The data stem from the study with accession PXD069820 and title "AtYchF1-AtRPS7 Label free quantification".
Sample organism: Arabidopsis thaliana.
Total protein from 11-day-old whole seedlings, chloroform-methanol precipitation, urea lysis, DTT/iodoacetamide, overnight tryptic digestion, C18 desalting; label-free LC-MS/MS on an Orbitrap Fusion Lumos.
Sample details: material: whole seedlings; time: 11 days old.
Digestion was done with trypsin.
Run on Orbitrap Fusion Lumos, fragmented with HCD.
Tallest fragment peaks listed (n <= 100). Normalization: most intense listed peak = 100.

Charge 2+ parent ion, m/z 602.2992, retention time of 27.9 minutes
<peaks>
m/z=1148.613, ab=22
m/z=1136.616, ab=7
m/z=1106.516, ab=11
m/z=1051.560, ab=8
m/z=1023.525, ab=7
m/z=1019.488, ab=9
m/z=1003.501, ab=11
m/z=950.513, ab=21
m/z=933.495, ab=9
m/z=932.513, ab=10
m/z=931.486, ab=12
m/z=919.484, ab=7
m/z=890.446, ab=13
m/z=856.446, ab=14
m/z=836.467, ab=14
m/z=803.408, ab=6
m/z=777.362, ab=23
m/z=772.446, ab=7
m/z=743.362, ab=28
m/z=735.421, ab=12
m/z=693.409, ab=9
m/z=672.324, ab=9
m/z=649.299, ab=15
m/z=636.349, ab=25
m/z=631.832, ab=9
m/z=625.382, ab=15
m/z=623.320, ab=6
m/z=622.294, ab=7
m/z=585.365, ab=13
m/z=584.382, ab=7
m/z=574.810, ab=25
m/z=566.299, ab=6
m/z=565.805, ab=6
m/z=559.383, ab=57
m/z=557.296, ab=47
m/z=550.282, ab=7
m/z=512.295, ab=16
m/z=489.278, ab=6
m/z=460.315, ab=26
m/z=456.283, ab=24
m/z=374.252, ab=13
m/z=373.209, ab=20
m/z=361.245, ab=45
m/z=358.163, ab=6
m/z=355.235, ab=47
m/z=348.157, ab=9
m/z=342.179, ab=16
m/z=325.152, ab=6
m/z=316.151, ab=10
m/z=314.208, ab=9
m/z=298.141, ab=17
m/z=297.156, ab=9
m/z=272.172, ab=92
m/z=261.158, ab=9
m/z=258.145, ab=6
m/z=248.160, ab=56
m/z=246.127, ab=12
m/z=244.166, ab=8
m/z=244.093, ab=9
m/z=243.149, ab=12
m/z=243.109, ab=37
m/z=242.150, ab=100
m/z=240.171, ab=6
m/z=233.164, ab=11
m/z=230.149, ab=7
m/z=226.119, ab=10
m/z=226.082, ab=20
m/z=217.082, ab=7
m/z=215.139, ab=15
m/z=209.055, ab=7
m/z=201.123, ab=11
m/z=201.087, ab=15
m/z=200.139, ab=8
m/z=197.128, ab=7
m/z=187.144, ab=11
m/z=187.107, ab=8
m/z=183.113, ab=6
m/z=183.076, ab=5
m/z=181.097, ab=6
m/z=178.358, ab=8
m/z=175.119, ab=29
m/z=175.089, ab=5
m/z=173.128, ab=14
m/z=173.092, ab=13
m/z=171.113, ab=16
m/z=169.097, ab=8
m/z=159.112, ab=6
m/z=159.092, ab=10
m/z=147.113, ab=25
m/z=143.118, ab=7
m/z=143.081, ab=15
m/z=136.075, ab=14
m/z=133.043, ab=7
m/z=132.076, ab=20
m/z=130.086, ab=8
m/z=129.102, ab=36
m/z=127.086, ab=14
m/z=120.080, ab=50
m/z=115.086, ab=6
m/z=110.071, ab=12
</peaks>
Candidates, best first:
1. EAFLADPSPEK - 0.95
Modified residues: none
Elemental formula: C54H82N12O19
Calculated mass: 1202.5819 Da
Matched intensity: 18%
Bond coverage: 7 of 10
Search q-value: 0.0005
Neutral mass: 1202.584 Da
Interpreted peaks: 120.080 (imm. F), 557.296 (y(5)), 129.102 (y(1)-18), 743.362 (y(7)), 147.113 (y(1)), 373.209 (y(3)), 201.087 (b(2)), 856.446 (y(8)), 173.092 (a(2)), 672.324 (y(6)), 348.157 (b(3)), 130.086 (y(1)-17), 258.145 (y(2)-18), 183.076 (b(2)-18)